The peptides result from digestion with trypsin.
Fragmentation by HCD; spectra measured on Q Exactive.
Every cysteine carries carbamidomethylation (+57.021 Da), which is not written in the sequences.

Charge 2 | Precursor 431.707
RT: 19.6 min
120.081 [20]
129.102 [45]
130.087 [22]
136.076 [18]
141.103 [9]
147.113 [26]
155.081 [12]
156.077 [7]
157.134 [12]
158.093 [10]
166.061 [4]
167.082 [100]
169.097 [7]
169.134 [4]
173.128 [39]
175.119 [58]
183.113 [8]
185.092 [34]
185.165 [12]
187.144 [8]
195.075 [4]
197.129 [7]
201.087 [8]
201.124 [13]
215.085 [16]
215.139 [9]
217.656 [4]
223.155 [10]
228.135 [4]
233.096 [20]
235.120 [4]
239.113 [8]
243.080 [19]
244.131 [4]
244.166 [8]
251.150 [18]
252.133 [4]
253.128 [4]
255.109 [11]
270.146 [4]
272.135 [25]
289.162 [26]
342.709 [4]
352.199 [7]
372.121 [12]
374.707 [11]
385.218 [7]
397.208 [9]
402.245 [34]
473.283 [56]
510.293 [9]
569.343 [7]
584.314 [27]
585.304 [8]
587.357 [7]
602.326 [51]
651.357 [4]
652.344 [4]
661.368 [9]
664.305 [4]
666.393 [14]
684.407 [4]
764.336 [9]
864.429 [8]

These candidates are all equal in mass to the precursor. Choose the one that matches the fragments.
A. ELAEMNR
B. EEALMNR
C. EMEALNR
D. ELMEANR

C (EMEALNR). Counting the matched b and y ions gives 2 for A, 2 for B, 5 for C and 2 for D.

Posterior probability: 0.99
Peak annotations: 158.09 = y1-17 | 175.12 = y1 | 233.10 = a2 | 243.08 = b2-18 | 272.14 = y2-17 | 289.16 = y2 | 372.12 = b3-18 | 385.22 = y3-17 | 402.25 = y3 | 473.28 = y4 | 584.31 = y5-18 | 585.30 = y5-17 | 602.33 = y5